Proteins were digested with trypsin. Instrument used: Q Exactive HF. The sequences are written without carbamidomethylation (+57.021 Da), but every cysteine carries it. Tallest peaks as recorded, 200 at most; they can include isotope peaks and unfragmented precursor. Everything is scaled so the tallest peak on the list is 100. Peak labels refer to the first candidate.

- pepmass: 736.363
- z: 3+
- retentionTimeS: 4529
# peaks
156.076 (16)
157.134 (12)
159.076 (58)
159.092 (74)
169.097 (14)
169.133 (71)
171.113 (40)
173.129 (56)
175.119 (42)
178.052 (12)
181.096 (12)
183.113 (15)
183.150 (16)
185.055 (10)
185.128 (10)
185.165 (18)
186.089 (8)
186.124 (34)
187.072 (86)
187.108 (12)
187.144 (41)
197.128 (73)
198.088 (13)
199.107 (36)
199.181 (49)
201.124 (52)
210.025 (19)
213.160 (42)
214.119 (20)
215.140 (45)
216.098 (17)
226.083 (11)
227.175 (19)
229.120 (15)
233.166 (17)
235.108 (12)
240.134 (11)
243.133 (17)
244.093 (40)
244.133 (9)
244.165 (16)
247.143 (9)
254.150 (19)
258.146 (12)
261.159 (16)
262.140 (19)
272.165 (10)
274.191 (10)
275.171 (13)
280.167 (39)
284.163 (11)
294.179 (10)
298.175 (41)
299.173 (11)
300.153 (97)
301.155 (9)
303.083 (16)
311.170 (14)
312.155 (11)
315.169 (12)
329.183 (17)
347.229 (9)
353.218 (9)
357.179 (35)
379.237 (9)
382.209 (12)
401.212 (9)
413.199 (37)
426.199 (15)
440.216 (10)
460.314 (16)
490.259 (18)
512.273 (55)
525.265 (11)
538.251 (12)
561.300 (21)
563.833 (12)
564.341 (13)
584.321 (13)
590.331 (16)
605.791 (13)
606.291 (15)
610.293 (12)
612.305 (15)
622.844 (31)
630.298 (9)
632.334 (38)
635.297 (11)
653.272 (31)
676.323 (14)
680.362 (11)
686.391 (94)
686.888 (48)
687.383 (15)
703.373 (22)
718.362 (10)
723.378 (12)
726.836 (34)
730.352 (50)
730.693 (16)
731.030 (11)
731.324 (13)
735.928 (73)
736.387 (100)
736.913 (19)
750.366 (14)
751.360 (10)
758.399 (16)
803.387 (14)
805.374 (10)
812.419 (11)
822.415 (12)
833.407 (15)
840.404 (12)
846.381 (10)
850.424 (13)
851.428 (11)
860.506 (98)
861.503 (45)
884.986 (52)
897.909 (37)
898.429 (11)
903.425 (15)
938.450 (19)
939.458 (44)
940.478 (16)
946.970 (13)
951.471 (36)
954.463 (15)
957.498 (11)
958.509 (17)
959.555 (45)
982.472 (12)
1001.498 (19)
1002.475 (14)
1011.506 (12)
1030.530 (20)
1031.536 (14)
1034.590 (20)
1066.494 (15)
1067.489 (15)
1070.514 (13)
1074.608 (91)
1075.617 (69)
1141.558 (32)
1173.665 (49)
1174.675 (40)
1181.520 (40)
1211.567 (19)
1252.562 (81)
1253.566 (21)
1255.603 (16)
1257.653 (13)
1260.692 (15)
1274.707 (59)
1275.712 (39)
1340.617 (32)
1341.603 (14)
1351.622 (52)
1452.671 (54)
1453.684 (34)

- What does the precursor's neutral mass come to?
  (m/z − 1.00728) × 3 = 2206.067 Da.

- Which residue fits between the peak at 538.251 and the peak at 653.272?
  A gap of 115.021 fits aspartate (D), residue mass 115.027.

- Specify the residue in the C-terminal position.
  K = lysine.

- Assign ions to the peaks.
  262.14: y2 +DK; 538.25: y4 +FE; 653.27: y5 +D; 951.47: y8 +GKI; 1066.49: y9 +D; 1181.52: y10 +D; 1252.56: y11 +A; 1351.62: y12 +V; 676.32: y12++; 1452.67: y13 +T; 726.84: y13++; 833.41: y15++ +NV; 897.91: y16++ +E; 954.46: y17++ +L; 187.07: b2 +DA; 300.15: b3 +L; 1141.56: b11; 1002.48: y18-NH3++; 159.08: a2; 730.35: parent-H2O+++; 301.16: b3 M+1; 1067.49: y9 M+1; 1253.57: y11 M+1; 1453.68: y13 M+1

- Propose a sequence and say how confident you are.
  * DALLENVTVADDGKIDFEDK (0.99)